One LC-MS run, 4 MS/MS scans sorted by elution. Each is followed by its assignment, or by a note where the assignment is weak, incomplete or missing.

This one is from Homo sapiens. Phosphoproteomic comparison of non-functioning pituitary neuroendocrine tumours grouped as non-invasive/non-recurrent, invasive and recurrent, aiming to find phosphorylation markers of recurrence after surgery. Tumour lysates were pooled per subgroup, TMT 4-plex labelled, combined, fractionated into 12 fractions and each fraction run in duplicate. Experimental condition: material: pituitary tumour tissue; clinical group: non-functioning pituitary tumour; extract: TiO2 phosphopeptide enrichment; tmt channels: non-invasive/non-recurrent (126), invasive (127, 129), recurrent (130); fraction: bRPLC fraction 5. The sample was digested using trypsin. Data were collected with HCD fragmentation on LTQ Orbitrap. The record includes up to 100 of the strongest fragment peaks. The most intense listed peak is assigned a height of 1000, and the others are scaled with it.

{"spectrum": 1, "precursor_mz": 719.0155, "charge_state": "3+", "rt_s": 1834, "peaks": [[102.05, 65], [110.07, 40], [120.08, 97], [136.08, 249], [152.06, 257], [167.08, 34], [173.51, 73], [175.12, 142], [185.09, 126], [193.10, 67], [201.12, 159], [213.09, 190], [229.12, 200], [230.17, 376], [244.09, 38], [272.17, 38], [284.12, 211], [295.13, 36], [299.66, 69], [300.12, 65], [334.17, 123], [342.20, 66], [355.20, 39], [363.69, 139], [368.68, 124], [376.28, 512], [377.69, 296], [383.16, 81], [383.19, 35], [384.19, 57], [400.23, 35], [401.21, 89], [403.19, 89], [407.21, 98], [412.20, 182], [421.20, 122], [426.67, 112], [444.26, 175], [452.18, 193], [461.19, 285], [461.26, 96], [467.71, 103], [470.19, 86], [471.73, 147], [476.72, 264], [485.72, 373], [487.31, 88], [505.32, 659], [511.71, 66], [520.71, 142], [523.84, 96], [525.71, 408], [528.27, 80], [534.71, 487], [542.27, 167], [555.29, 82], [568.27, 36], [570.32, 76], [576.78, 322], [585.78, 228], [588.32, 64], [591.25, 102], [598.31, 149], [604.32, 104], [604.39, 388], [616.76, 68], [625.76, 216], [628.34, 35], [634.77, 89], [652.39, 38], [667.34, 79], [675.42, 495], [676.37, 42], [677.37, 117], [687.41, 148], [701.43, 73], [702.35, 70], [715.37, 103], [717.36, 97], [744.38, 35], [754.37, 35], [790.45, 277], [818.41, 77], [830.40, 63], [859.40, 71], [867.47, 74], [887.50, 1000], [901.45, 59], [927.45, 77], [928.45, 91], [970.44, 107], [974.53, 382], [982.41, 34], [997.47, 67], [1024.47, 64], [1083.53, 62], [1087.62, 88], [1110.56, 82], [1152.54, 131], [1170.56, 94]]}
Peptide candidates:
1) [+229.1629]-SSGHS[+79.9663]SSELSPDAVEK[+229.1629] (98%)
Chemical formula: C81[13C]8H146N21[15N]2O36P
Precursor error: -0.0 ppm
Protein match: Serine/arginine repetitive matrix protein 2 (SRRM2, Q9UQ35)
Residues the ladder does not order: S1-G3
Peak identities:
m/z 376.28: y1
m/z 505.32: y2
m/z 604.39: y3
m/z 675.42: y4
m/z 790.45: y5
m/z 887.50: y6
m/z 444.26: y6++
m/z 974.53: y7
m/z 1087.62: y8
m/z 461.26: b3
m/z 598.31: b4
m/z 299.66: b4++
m/z 383.16: b5++
m/z 426.67: b6++
m/z 470.19: b7++
m/z 534.71: b8++
m/z 591.25: b9++
m/z 634.77: b10++
m/z 487.31: y2-H2O
m/z 667.34: b5-H3PO4
m/z 334.17: b5-H3PO4++
m/z 754.37: b6-H3PO4
m/z 377.69: b6-H3PO4++
m/z 421.20: b7-H3PO4++
m/z 461.19: b7-H2O++
m/z 970.44: b8-H3PO4
m/z 485.72: b8-H3PO4++
m/z 525.71: b8-H2O++
m/z 1083.53: b9-H3PO4
m/z 542.27: b9-H3PO4++
m/z 1170.56: b10-H3PO4
m/z 585.78: b10-H3PO4++
m/z 625.76: b10-H2O++
m/z 570.32: a4
m/z 167.08: int SP-H2O
m/z 185.09: int SP
m/z 201.12: int LS
m/z 213.09: int PD
m/z 229.12: int VE
m/z 284.12: int PDA
m/z 300.12: int SPD
m/z 383.19: int PDAV
m/z 102.05: imm(E)
m/z 110.07: imm(H)
m/z 230.17: tag ion

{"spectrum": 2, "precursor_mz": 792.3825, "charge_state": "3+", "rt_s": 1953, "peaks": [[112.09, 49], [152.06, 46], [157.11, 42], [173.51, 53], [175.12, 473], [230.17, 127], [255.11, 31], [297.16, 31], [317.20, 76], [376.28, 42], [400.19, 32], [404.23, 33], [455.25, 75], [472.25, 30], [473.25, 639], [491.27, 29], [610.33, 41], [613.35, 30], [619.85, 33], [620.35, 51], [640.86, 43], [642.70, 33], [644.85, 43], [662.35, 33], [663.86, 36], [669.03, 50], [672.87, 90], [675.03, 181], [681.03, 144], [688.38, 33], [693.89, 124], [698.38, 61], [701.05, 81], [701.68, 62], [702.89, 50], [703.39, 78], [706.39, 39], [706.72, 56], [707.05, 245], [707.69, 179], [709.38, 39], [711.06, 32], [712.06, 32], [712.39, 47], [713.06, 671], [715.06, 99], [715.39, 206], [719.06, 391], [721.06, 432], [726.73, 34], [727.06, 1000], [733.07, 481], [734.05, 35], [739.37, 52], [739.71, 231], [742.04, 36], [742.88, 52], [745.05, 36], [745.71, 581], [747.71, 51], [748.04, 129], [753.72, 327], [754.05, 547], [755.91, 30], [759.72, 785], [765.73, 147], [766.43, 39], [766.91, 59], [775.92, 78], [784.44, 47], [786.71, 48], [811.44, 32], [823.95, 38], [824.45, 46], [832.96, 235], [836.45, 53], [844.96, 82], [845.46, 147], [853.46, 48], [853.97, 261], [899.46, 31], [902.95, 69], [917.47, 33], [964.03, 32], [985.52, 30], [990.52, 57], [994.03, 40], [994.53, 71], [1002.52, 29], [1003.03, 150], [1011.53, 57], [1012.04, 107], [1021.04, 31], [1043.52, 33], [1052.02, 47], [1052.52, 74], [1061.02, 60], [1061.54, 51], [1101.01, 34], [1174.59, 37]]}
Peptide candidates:
1) [+229.1629]-SSS[+79.9663]PVTELASRS[+79.9663]PIRQDR (95%)
Chemical formula: C89[13C]4H162N29[15N]O38P2
Precursor error: +0.4 ppm
Protein match: Serine/arginine repetitive matrix protein 2 (SRRM2, Q9UQ35)
Residues the ladder does not order: P4-S12, P13-D17
Peak identities:
m/z 175.12: y1
m/z 784.44: y6
m/z 902.95: y15++
m/z 317.20: b1
m/z 404.23: b2
m/z 1101.01: b17++
m/z 157.11: y1-H2O
m/z 400.19: y3-H2O
m/z 766.43: y6-H2O
m/z 853.46: y7-H3PO4
m/z 640.86: y11-H3PO4++
m/z 755.91: y13-H3PO4++
m/z 853.97: y15-H3PO4++
m/z 473.25: b3-H3PO4
m/z 899.46: b7-H3PO4
m/z 663.86: b11-H3PO4++
m/z 1052.02: b17-H3PO4++
m/z 759.72: parent-H3PO4+++
m/z 786.71: parent-NH3+++
m/z 610.33: int PIRQD
m/z 112.09: imm(R-NH3)
m/z 230.17: tag ion
m/z 1052.52: b17-H3PO4++ isotope

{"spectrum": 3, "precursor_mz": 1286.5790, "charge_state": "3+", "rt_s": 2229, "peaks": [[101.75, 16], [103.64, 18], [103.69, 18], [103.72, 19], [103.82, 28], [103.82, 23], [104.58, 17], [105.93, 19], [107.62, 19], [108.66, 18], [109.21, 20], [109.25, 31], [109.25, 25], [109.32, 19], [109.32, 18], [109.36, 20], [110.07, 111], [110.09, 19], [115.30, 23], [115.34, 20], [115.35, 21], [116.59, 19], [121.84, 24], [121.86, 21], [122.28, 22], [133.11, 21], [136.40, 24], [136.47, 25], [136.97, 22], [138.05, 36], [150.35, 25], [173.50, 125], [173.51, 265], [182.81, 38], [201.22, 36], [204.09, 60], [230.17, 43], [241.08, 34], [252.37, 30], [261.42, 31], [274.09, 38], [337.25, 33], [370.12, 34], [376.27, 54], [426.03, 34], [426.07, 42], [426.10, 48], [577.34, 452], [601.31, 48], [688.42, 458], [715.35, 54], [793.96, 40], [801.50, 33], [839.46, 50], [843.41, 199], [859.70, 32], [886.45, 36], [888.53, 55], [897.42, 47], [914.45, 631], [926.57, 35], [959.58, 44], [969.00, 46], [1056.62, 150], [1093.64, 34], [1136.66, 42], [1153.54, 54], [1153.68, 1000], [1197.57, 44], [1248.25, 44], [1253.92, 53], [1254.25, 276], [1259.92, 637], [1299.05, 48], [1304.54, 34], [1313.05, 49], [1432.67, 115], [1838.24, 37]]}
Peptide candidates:
1) [+229.1629]-AEGNNQAPGEEEEEEEEATNT[+79.9663]HPPASLPSQK[+229.1629] (45%)
2) [+229.1629]-AEGNNQAPGEEEEEEEEAT[+79.9663]NTHPPASLPSQK[+229.1629] (45%)
These differ only in where the modification sits.
Protein match: Chromogranin-A (CHGA, P10645)
Peak identities for the first candidate:
m/z 376.27: y1
m/z 688.42: y4
m/z 801.50: y5
m/z 888.53: y6
m/z 1056.62: y8
m/z 1153.68: y9
m/z 577.34: y9++
m/z 601.31: b4
m/z 715.35: b5
m/z 843.41: b6
m/z 914.45: b7
m/z 1197.57: b10
m/z 897.42: b7-NH3
m/z 1253.92: parent-H3PO4+++
m/z 110.07: imm(H)
m/z 230.17: tag ion

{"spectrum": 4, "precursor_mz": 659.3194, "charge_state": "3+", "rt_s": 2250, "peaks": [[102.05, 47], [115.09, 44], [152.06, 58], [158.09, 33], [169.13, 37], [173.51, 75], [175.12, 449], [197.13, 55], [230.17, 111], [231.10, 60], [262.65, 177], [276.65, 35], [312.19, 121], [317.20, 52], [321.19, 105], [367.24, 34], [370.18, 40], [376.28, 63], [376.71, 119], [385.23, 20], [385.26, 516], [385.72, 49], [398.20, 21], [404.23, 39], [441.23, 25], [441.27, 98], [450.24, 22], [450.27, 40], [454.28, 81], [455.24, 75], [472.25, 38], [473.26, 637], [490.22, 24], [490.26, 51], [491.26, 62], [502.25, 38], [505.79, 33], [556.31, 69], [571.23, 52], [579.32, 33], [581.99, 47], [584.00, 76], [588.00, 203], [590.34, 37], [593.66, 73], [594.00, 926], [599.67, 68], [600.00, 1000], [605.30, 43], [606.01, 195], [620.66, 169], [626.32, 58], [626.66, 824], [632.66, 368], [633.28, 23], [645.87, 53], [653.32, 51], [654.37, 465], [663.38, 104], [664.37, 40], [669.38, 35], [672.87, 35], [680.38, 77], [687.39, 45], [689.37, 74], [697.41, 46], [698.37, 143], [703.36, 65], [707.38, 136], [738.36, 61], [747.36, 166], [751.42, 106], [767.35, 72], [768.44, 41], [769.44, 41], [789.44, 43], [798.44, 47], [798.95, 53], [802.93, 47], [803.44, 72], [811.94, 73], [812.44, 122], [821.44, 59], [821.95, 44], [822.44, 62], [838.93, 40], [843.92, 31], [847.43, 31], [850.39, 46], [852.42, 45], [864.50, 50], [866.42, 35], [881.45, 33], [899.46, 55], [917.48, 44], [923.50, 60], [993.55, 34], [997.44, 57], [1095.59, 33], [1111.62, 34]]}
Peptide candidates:
1) [+229.1629]-SSS[+79.9663]PVTELASRS[+79.9663]PIR (98%)
Chemical formula: C74[13C]4H137N22[15N]O32P2
Precursor error: -0.8 ppm
Protein match: Serine/arginine repetitive matrix protein 2 (SRRM2, Q9UQ35)
Residues the ladder does not order: P4-V5, T6-E7, S10-S12, P13-I14
Peak identities:
m/z 175.12: y1
m/z 385.26: y3
m/z 398.20: y6++
m/z 866.42: y7
m/z 490.26: y8++
m/z 605.30: y10++
m/z 703.36: y12++
m/z 317.20: b1
m/z 404.23: b2
m/z 571.23: b3
m/z 767.35: b5
m/z 997.44: b7
m/z 158.09: y1-NH3
m/z 367.24: y3-H2O
m/z 454.28: y4-H3PO4
m/z 697.41: y6-H3PO4
m/z 768.44: y7-H3PO4
m/z 441.27: y8-H3PO4++
m/z 505.79: y9-H3PO4++
m/z 1111.62: y10-H3PO4
m/z 556.31: y10-H3PO4++
m/z 654.37: y12-H3PO4++
m/z 473.26: b3-H3PO4
m/z 669.38: b5-H3PO4
m/z 850.39: b6-H2O
m/z 899.46: b7-H3PO4
m/z 747.36: b12-H3PO4++
m/z 852.42: b14-H3PO4++
m/z 626.66: parent-H3PO4+++
m/z 653.32: parent-H2O+++
m/z 102.05: imm(E)
m/z 230.17: tag ion